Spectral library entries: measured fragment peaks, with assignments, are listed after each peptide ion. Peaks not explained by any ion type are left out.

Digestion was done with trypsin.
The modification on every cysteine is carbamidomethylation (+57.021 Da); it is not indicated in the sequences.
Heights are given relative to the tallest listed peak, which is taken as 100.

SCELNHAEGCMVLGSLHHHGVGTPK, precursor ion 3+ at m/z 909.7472
102.058 19 E immonium
110.073 42 H immonium
129.104 34 y1-18
226.158 42 y2-18
244.169 100 y2
248.075 27 b2
251.147 18 y5^2
351.176 19 int(HGVG)
365.194 20 int(LNH)
377.118 35 b3
384.230 19 y4-18
395.206 16 int(GSLH)
490.184 20 b4
540.299 19 y6-18
677.373 20 y7-18
695.404 31 y7
741.300 31 b6
812.350 34 b7
832.448 16 y8
941.384 50 b8
969.495 27 y9
980.375 23 b9-18
1158.410 39 b10
1208.617 41 y12-18
1339.745 16 y13
1388.538 38 b12
Confidence in the match: 99%